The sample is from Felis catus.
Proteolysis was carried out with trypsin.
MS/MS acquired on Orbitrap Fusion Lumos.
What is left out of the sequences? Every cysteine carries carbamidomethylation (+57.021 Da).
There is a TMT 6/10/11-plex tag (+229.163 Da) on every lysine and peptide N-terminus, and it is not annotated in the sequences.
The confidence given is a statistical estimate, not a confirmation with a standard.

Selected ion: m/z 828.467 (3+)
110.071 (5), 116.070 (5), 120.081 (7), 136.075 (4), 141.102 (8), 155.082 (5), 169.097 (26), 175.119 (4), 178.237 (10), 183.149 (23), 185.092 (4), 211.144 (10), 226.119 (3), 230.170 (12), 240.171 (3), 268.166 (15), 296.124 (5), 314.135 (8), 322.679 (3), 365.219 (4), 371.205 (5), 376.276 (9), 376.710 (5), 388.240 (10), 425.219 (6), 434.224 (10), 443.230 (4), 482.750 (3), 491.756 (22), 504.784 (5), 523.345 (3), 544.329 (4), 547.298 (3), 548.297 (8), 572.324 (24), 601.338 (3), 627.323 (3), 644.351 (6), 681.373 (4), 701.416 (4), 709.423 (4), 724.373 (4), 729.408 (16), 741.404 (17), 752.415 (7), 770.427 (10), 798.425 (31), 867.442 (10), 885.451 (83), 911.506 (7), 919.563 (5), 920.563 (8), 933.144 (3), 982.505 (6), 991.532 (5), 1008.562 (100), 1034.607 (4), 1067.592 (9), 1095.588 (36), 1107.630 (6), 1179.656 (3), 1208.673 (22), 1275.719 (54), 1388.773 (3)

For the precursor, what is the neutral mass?
Multiplying (m/z − 1.00728) by 3 gives a neutral mass of 2482.379 Da.

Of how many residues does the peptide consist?
Length: 23 residues.

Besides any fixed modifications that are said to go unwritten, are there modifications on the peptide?
No, none to report.

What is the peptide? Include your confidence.
ASPSPTDPIIPAVPIGPPPAGFR
Confidence: firm
Not ruled out: none

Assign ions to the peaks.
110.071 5 n/a
116.070 5 n/a
120.081 7 immonium F
136.075 4 n/a
141.102 8 internal PA-28
155.082 5 internal GP
169.097 26 internal PA
175.119 4 y1
178.237 10 n/a
183.149 23 internal PI-28
185.092 4 internal SP
211.144 10 internal PI
226.119 3 internal PAG
230.170 12 tag ion
240.171 3 n/a
268.166 15 internal PAV
296.124 5 internal PTD-18
314.135 8 internal PTD
322.679 3 y6^2
365.219 4 internal PAVP
371.205 5 y7^2
376.276 9 n/a
376.710 5 n/a
388.240 10 b2
425.219 6 n/a
434.224 10 n/a
443.230 4 n/a
482.750 3 n/a
491.756 22 n/a
504.784 5 y10^2
523.345 3 n/a
544.329 4 a4
547.298 3 y5
548.297 8 n/a
572.324 24 b4
601.338 3 n/a
627.323 3 y6-17
644.351 6 y6
681.373 4 n/a
701.416 4 n/a
709.423 4 n/a
724.373 4 y7-17
729.408 16 n/a
741.404 17 y7
752.415 7 b6-18
770.427 10 b6
798.425 31 y8
867.442 10 b7-18
885.451 83 b7
911.506 7 y9
919.563 5 n/a
920.563 8 n/a
933.144 3 n/a
982.505 6 b8
991.532 5 y10-17
1008.562 100 y10
1034.607 4 n/a
1067.592 9 a9
1095.588 36 b9
1107.630 6 y11
1179.656 3 n/a
1208.673 22 b10
1275.719 54 y13
1388.773 3 n/a